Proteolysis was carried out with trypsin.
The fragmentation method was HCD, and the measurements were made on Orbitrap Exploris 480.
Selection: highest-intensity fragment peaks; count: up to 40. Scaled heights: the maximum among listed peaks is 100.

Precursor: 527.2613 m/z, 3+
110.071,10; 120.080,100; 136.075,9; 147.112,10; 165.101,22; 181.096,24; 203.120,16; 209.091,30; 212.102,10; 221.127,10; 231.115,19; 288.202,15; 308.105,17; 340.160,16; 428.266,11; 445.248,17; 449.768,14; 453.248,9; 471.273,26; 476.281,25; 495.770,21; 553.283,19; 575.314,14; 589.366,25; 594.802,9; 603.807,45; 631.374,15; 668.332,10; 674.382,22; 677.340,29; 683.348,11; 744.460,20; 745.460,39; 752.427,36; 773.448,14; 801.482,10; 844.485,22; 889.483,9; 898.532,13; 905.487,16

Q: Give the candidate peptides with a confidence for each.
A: EPFTDTHYLSLTR, 99%

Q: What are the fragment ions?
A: immonium H (110.071) | immonium F (120.080) | immonium Y (136.075) | b2-H2O (209.091) | y7²⁺ (445.248) | y4 (476.281) | y8²⁺ (495.770) | y9²⁺ (553.283) | y5 (589.366) | y10-H2O²⁺ (594.802) | y10²⁺ (603.807) | y11-H2O²⁺ (668.332) | y11²⁺ (677.340) | y6 (752.427) | y7 (889.483)
Probable second peptide in the scan: LPAVVTADLR, 2+, precursor 527.81. Ions: y2 (288.202) | y5 (575.314) | y6 (674.382) | y7 (773.448) | y8 (844.485)